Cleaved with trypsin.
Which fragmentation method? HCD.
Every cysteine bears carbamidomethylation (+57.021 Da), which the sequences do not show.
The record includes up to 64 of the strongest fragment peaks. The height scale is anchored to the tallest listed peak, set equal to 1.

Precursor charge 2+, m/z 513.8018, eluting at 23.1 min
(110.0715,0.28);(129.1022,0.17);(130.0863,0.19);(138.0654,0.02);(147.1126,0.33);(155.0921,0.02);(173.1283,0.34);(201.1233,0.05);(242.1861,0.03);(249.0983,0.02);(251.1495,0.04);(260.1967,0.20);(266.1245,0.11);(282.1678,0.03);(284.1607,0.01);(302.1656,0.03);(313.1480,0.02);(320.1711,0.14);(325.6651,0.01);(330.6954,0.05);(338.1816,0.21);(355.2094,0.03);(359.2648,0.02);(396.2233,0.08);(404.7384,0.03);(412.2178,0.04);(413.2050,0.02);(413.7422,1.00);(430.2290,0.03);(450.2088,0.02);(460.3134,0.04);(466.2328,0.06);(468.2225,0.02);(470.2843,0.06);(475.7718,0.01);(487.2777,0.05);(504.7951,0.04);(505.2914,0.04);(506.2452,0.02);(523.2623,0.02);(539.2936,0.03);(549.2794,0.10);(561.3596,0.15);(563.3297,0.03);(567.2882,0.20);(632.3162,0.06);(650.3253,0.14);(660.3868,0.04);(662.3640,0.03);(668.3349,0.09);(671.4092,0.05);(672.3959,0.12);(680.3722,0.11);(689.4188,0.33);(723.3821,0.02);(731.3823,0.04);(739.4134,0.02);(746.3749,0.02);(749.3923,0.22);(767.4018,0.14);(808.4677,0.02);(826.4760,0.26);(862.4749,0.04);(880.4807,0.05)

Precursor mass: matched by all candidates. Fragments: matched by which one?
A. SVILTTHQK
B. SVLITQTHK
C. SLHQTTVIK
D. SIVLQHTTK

Option C. Number of matched b and y ions: 3 for A, 3 for B, 15 for C and 6 for D.

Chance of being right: 99%
Fragment matches: 110.0715 (Imm-H); 129.1022 (y1-H2O); 130.0863 (y1-NH3); 147.1126 (y1); 173.1283 (a2); 201.1233 (b2); 242.1861 (y2-H2O); 251.1495 (int LH); 260.1967 (y2); 266.1245 (int HQ); 320.1711 (b3-H2O); 325.6651 (b6-H2O^2+); 338.1816 (b3); 359.2648 (y3); 404.7384 (y7-H2O^2+); 413.7422 (y7^2+); 430.2290 (int QTTV); 460.3134 (y4); 468.2225 (int HQTT); 470.2843 (y8^2+); 504.7951 (precursor-H2O^2+); 505.2914 (precursor-NH3^2+); 539.2936 (a5); 549.2794 (b5-H2O); 561.3596 (y5); 567.2882 (b5); 650.3253 (b6-H2O); 668.3349 (b6); 671.4092 (y6-H2O); 672.3959 (y6-NH3); 689.4188 (y6); 739.4134 (a7); 749.3923 (b7-H2O); 767.4018 (b7); 808.4677 (y7-H2O); 826.4760 (y7); 862.4749 (b8-H2O); 880.4807 (b8)